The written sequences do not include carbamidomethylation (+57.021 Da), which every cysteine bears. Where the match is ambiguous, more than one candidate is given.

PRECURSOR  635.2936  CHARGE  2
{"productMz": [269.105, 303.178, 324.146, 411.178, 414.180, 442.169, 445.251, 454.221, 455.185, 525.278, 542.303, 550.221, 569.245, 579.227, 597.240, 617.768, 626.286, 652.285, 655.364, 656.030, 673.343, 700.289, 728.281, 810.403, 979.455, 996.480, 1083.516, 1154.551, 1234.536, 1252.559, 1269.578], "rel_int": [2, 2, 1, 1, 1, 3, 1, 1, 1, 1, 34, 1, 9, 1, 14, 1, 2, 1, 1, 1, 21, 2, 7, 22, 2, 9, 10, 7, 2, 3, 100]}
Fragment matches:
y2: 303.178
y4: 445.251
y5: 542.303
y6: 673.343
y7: 810.403
y8: 996.480
y9: 1083.516
y10: 1154.551
b5: 597.240
b6: 728.281
y5-17: 525.278
y8-17: 979.455
b4-18: 442.169
b5-18: 579.227
a5: 569.245
a6: 700.289
p-18^2: 626.286
p: 1269.578
int. HM: 269.105
int. WH: 324.146
int. SWH: 411.178
int. WHM: 455.185
Hits:
1) DASWHMPAAQR (99%)
Modified residues: none
Molecular formula: C54H80N18O16S
Theoretical neutral mass: 1268.5720 Da
Explained intensity: 95%
Cleavages seen: 8 of 10
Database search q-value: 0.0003
Protein's organism: Caulobacter vibrioides
Neutral mass: 1268.573 Da
Specificity: one end was not made by the enzyme
Order taken from the database: Q10-R11

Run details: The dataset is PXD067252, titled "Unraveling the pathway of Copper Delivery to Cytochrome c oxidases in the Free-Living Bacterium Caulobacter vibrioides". Derived from Caulobacter vibrioides NA1000. Experimental condition: strain: NA1000; material: whole cells. The protease used was trypsin. The instrument in this experiment was timsTOF Pro.